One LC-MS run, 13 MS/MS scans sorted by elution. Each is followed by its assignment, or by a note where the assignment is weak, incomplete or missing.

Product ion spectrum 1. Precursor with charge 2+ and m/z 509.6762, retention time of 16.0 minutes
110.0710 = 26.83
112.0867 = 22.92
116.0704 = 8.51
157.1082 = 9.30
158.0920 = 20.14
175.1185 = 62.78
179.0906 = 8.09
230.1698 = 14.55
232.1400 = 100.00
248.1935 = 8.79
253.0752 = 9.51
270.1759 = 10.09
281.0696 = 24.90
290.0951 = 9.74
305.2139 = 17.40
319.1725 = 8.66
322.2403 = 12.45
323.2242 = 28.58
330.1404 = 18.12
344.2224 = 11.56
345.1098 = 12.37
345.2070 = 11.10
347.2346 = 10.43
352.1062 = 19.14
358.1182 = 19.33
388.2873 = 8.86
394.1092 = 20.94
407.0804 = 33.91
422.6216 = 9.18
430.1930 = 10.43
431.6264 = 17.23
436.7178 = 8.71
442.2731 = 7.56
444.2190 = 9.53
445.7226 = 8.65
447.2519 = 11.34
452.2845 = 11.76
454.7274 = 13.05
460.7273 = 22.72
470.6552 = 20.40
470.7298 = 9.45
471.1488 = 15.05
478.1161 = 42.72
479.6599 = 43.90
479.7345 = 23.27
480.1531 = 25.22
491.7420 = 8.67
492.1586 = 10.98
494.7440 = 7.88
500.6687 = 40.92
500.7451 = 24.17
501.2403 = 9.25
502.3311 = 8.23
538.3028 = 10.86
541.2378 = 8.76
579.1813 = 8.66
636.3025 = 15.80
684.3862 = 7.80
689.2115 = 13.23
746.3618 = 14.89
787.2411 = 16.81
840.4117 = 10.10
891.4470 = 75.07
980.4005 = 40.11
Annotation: no assignments
Best match: unknown

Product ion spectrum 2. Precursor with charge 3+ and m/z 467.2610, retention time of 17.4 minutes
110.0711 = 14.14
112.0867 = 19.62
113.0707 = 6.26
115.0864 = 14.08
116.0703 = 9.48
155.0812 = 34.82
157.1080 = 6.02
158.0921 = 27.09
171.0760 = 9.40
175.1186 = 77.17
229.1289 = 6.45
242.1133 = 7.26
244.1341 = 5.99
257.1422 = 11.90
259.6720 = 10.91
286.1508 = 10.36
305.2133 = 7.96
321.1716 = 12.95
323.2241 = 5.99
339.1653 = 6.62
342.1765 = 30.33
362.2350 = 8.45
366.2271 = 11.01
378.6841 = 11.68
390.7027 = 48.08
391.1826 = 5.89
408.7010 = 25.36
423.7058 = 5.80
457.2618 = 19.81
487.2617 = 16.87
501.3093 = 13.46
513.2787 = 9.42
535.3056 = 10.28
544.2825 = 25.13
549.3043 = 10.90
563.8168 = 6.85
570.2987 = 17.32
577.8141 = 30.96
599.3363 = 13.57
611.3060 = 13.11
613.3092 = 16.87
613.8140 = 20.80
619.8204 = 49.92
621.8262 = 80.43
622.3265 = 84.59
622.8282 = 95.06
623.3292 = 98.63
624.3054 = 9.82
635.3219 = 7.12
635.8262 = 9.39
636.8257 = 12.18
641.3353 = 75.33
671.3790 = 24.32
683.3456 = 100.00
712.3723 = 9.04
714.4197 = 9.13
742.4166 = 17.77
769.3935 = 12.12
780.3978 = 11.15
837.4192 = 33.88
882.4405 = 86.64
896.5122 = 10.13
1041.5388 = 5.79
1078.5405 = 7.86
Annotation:
y1 +R: 175.12
y5: 544.28
y6 +P: 641.34
y6++: 321.17
y9 +SGP: 882.44
b1 +[TMTpro]-G: 362.24
b2++ +R: 259.67
b9++: 549.30
y1-H2O: 157.11
y1-NH3: 158.09
y2-NH3: 286.15
y6-H2O: 623.33
y6-NH3: 624.31
b2-NH3: 501.31
b5-NH3: 742.42
int SGP: 242.11
int SGPP: 339.17
R-NH3 immonium: 112.09
tag ion: 305.21
Best match: [TMTpro]-GRSGPPPGSQR
Certainty: likely
Next best: [TMTpro]-GRSGPPGPSQR [unlikely]
The order of two neighbouring residues is in doubt.

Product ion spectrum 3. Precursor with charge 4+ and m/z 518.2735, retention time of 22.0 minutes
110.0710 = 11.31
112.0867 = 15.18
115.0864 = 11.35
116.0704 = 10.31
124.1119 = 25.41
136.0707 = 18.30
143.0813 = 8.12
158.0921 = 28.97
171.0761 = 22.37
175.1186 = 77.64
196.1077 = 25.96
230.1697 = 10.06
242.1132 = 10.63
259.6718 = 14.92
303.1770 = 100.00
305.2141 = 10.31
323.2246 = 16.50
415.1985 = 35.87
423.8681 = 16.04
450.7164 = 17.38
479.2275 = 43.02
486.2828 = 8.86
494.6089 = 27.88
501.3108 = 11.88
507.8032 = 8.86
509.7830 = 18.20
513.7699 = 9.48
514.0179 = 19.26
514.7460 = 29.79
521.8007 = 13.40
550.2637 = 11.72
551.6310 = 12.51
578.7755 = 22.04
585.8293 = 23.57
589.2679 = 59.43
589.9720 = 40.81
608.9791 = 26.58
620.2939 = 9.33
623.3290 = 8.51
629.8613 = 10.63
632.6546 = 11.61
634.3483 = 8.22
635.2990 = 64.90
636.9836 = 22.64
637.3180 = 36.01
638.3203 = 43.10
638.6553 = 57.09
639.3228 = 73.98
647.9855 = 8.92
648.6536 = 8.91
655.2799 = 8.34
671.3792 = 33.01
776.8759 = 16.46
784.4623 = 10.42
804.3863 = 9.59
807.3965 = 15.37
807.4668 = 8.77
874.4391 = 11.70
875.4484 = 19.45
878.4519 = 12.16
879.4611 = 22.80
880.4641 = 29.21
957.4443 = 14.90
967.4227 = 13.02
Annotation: no assignments
Best match: unidentified

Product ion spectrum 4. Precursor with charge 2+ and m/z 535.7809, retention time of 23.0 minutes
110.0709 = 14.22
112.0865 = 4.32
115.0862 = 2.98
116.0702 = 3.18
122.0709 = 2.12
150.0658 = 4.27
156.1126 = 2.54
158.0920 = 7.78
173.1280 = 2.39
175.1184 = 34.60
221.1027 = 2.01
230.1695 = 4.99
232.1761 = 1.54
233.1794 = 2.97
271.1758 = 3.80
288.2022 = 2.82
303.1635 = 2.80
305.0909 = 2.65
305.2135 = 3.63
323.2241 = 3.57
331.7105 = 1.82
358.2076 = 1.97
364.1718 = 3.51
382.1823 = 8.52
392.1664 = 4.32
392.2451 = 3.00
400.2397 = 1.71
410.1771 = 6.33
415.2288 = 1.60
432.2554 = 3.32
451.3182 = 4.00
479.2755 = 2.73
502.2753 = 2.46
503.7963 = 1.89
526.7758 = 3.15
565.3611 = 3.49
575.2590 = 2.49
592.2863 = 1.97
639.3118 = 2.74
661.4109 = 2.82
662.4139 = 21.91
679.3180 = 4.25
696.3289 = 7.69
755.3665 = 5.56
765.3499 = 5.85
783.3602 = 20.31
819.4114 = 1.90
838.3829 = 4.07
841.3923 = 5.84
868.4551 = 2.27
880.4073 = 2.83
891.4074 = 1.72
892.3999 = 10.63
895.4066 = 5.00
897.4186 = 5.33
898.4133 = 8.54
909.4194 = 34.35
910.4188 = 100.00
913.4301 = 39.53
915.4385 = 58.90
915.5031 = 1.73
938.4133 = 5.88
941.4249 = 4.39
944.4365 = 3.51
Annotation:
y1 +R: 175.12
y2 +L: 288.20
y4 +GS: 432.26
y5 +C[Carbamidomethyl]: 592.29
y6 +S: 679.32
b1 +[TMTpro]-S: 392.25
b2 +S: 479.28
b3 +C[Carbamidomethyl]: 639.31
b4 +G: 696.33
b5 +S: 783.36
y1-NH3: 158.09
y2-NH3: 271.18
y3-NH3: 358.21
y4-NH3: 415.23
y5-NH3: 575.26
b5-H2O: 765.35
a5: 755.37
precursor-H2O++: 526.78
int SC[Carbamidomethyl]G: 305.09
R-NH3 immonium: 112.09
tag ion: 305.21
Best match: [TMTpro]-SSC[Carbamidomethyl]GSLR
Certainty: probable
Next best: n/a
PTMs: a TMTpro tag on the N-terminus and carbamidomethylation on C3; Precursor mass error: -3.6 ppm; Bonds covered: 6 of 6; Protein's organism: Homo sapiens

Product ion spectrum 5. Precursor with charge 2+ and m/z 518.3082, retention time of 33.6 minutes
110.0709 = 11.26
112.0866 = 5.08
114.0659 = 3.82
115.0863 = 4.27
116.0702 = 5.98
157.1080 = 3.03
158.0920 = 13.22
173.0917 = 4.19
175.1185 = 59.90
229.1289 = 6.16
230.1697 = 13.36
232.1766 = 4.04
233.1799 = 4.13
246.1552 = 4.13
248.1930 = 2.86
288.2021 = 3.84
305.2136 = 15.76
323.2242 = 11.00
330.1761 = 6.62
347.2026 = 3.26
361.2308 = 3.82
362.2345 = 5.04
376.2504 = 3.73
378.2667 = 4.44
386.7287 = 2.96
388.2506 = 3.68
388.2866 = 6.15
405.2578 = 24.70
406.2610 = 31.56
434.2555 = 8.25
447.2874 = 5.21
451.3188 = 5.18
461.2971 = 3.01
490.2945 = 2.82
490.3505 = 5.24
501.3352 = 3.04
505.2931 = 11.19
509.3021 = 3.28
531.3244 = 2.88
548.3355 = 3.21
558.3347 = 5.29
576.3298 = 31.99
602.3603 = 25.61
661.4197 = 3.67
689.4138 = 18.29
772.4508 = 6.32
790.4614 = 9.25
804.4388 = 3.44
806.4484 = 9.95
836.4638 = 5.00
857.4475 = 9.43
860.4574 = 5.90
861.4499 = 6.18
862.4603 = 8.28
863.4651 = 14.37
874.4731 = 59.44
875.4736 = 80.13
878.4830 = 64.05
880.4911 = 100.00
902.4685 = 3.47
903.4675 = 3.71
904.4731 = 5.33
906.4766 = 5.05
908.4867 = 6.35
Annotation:
y1 +R: 175.12
y2 +A: 246.16
y3 +T: 347.20
y5 +AL: 531.32
y6 +A: 602.36
b1 +[TMTpro]-E: 434.26
b2 +A: 505.29
b3 +A: 576.33
b4 +L: 689.41
b5 +T: 790.46
y1-H2O: 157.11
y1-NH3: 158.09
y2-NH3: 229.13
y3-NH3: 330.18
b5-H2O: 772.45
a1: 406.26
a3: 548.34
a4: 661.42
precursor-H2O++: 509.30
R-NH3 immonium: 112.09
tag ion: 305.21
Best match: [TMTpro]-EAALTAR
Certainty: likely
Next best: n/a

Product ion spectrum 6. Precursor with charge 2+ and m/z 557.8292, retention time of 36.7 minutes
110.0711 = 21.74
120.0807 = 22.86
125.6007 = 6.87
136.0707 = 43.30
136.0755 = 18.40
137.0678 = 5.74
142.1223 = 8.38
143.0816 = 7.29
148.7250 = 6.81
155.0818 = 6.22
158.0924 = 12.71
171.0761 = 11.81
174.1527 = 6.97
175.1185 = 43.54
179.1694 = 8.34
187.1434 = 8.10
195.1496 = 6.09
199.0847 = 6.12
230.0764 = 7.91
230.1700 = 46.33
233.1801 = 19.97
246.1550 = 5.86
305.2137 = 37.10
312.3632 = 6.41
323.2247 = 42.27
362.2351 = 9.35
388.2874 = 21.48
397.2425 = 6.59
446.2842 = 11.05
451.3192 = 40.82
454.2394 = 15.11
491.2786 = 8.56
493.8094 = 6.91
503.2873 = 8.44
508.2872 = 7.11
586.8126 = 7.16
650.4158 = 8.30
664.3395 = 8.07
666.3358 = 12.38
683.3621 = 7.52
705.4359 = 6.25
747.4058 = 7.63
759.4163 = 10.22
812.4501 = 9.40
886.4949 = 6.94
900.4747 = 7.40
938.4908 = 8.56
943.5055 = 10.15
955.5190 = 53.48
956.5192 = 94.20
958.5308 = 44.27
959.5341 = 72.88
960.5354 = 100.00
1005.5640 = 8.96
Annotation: no assignments
Best match: unknown

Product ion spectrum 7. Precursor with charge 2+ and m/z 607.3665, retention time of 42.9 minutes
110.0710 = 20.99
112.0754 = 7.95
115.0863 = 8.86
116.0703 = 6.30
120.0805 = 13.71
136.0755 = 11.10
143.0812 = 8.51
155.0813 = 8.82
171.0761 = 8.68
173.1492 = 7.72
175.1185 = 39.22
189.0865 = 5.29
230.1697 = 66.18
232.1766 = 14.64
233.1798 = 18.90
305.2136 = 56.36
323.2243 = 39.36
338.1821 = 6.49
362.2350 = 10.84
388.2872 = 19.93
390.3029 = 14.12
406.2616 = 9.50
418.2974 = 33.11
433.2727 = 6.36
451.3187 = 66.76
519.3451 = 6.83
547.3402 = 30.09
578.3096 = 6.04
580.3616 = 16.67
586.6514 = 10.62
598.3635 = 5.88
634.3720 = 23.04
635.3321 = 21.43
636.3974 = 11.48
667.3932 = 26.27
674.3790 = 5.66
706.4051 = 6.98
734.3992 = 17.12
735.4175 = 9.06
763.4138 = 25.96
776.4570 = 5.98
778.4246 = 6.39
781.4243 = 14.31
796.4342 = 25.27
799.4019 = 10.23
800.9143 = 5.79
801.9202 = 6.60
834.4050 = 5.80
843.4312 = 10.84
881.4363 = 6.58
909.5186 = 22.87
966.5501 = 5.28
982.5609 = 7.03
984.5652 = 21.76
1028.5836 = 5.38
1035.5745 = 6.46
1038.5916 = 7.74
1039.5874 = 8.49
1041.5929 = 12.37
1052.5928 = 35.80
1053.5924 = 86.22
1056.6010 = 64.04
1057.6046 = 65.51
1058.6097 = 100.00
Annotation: no assignments
Best match: not identified

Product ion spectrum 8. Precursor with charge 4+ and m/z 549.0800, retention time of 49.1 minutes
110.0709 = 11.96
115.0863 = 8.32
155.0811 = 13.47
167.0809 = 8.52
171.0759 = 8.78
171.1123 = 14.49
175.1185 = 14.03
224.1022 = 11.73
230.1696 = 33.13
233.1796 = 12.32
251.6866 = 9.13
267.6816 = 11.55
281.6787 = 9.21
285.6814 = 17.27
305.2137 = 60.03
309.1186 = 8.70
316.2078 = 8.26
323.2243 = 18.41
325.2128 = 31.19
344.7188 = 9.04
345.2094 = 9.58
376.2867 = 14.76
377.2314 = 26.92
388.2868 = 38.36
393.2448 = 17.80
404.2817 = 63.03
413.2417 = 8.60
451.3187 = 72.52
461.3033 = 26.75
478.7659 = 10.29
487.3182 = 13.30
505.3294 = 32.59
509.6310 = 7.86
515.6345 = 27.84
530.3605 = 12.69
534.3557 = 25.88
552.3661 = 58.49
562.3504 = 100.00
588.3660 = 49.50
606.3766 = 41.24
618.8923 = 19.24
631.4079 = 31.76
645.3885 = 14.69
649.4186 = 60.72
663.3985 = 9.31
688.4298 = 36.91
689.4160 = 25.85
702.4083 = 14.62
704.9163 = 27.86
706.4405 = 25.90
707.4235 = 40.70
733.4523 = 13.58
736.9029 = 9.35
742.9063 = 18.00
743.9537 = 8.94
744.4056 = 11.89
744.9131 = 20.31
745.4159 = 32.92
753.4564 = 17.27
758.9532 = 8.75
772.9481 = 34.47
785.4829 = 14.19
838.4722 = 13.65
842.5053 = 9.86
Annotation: no assignments
Best match: not identified

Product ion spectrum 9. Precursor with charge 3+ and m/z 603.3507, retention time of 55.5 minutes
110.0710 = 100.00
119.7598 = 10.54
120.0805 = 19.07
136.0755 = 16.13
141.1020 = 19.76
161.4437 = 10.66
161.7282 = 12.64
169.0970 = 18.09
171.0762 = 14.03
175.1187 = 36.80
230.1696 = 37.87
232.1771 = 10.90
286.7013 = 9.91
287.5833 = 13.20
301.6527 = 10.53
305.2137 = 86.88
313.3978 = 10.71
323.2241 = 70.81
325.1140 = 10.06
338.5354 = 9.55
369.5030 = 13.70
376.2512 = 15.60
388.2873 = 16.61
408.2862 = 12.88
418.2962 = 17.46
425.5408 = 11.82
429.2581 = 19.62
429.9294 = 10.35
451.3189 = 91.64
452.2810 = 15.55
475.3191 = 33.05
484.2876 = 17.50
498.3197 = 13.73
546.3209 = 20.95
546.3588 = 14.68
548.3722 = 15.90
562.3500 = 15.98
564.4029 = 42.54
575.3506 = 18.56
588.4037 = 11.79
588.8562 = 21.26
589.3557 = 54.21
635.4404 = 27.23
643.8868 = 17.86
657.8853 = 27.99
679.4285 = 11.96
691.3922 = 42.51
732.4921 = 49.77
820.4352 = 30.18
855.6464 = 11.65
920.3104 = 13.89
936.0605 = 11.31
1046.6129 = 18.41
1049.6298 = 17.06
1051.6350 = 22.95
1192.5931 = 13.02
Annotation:
y1 +K[TMTpro]: 451.32
y2 +L: 564.40
y3 +A: 635.44
y4 +P: 732.49
b1 +[TMTpro]-A: 376.25
b2 +V: 475.32
b3 +S: 562.35
b4 +E: 691.39
b5 +E: 820.44
tag ion: 305.21
Best match: [TMTpro]-AVSEEQQPALK[TMTpro]
Certainty: confident
Next best: n/a
PTMs: a TMTpro tag on the N-terminus and a TMTpro tag on K11; Precursor mass error: -1.9 ppm; Bonds covered: 9 of 10; Protein's organism: Homo sapiens

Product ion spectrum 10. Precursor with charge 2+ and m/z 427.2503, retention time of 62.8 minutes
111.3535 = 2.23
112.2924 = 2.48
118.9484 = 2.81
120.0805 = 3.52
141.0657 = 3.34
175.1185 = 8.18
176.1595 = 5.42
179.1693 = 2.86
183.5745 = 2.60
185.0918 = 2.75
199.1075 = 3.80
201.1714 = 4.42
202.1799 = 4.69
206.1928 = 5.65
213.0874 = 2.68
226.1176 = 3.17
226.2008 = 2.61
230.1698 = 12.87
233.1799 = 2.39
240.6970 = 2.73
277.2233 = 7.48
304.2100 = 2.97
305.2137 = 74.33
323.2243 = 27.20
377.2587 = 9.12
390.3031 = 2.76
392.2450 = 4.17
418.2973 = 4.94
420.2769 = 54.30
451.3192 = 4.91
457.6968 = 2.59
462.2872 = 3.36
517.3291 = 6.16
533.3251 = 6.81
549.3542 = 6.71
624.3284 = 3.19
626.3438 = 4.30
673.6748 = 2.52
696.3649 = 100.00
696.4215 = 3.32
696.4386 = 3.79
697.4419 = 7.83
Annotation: no assignments
Best match: none found

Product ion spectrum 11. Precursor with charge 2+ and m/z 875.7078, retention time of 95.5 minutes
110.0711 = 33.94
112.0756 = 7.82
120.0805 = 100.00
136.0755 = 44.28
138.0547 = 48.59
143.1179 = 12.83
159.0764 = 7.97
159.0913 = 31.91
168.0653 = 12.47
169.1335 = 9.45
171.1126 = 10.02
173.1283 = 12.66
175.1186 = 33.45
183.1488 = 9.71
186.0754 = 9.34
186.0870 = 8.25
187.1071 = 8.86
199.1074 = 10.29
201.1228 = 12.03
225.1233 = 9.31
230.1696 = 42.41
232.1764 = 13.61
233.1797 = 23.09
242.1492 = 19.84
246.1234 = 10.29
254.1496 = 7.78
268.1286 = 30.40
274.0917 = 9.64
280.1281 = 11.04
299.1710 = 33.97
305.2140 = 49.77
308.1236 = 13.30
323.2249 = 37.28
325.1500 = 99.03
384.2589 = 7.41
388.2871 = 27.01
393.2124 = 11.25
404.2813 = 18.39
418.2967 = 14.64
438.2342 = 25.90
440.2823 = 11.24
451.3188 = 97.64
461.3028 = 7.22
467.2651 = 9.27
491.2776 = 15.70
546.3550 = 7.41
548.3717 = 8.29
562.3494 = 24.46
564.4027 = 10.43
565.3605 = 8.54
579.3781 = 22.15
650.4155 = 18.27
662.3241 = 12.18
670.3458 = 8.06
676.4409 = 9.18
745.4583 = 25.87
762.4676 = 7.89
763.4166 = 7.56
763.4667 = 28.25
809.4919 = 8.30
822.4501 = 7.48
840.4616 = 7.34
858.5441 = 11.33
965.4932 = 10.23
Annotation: no assignments
Best match: no reliable match

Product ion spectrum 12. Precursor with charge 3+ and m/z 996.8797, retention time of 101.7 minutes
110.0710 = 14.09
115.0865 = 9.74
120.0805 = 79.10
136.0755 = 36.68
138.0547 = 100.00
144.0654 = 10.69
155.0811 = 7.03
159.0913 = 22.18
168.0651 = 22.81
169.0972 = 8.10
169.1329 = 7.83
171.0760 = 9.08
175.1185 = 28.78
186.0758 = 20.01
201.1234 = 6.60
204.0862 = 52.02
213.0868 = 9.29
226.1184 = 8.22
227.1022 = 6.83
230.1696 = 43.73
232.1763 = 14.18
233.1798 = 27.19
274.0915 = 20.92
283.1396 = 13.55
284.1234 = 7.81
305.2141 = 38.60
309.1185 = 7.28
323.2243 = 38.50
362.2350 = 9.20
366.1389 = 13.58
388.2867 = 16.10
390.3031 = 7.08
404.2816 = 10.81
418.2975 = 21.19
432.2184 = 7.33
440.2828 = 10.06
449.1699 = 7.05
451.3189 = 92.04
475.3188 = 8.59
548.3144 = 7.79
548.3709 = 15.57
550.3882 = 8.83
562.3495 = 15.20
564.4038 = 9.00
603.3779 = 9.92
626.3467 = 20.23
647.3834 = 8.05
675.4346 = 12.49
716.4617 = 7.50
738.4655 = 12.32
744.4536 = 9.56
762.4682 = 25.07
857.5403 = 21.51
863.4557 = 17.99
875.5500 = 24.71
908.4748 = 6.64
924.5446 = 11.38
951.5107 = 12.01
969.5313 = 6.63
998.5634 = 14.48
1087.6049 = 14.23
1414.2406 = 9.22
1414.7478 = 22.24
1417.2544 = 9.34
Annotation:
y1 +K[TMTpro]: 451.32
y2 +V: 550.39
y4 +ST: 738.47
y5 +W: 924.54
y6 +Y: 1087.60
b1 +[TMTpro]-G: 362.24
b2 +W: 548.31
b3 +V: 647.38
b5 +TD: 863.46
b12++: 951.51
F immonium: 120.08
Y immonium: 136.08
W immonium: 159.09
tag ion: 305.21
Best match: [TMTpro]-GWVTDGFSSLK[TMTpro]DYWSTVK[TMTpro]
Certainty: probable
Next best: n/a
PTMs: a TMTpro tag on the N-terminus, a TMTpro tag on K11 and a TMTpro tag on K18; Precursor mass error: -1.4 ppm; Bonds covered: 9 of 17; Protein's organism: Homo sapiens

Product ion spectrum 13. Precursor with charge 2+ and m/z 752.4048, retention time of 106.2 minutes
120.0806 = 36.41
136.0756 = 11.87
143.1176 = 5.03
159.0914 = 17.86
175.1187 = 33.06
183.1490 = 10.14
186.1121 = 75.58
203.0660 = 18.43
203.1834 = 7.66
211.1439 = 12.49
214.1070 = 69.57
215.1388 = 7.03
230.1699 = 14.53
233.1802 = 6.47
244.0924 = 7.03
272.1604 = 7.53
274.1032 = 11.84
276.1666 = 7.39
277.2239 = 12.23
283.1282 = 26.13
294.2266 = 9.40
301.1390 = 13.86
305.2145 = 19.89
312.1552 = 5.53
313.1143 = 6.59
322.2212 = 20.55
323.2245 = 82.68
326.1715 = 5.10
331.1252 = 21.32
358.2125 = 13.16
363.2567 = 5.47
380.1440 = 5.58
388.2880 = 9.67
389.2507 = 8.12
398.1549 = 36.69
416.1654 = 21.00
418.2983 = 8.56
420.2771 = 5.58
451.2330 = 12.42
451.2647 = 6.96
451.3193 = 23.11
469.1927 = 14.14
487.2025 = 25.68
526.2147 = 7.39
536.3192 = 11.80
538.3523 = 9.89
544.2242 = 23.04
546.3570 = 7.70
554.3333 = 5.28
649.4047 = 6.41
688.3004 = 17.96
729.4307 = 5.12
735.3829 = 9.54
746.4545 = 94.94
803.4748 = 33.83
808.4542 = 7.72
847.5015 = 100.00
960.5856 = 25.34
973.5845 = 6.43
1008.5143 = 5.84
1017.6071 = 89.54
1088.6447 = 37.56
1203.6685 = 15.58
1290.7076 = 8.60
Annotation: no assignments
Best match: no peptide assigned

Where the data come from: The sample analysed here came from Homo sapiens. The enzyme used for digestion was trypsin. Note that the data were acquired on Orbitrap Exploris 480 with HCD fragmentation.